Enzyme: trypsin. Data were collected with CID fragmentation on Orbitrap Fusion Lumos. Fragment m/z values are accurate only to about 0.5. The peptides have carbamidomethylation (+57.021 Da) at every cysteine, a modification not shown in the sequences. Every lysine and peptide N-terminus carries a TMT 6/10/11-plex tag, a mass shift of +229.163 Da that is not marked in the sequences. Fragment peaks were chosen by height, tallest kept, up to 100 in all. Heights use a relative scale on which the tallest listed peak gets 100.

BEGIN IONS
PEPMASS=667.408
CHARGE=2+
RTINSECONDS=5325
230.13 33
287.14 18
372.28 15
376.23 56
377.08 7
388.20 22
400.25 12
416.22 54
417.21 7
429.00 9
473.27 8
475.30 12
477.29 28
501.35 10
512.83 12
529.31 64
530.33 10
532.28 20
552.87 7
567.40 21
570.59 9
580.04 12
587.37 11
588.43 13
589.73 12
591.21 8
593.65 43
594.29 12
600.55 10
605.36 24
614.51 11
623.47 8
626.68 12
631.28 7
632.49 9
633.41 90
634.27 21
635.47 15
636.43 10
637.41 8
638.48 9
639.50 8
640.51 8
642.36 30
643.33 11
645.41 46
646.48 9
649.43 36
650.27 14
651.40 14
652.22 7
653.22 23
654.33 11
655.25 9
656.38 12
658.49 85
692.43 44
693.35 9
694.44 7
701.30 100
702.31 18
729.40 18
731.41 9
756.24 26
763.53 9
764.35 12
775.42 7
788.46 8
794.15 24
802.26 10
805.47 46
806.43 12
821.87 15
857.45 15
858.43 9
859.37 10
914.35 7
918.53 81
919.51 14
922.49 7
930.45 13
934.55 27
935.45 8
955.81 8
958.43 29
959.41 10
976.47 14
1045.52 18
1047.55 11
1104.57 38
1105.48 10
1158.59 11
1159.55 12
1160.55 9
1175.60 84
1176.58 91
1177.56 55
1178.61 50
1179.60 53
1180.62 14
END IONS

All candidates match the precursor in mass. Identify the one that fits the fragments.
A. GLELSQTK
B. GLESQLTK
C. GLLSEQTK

Option: A; peptide: GLELSQTK.

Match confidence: very strong
Ion assignments: b1 (287.14), a2 (372.28), y1 (376.23), y1 isotope (377.08), b2 (400.25), y2 (477.29), a3 (501.35), b3 (529.31), b3 isotope (530.33), y3-H2O (587.37), y3 (605.36), b4 (642.36), b4 isotope (643.33), prec-H2O++ (658.49), y4 (692.43), y4 isotope (693.35), b5 (729.40), y5-NH3 (788.46), y5 (805.47), y5 isotope (806.43), b6 (857.45), b6 isotope (858.43), y6 (934.55), y6 isotope (935.45), b7 (958.43), b7 isotope (959.41), y7 (1047.55)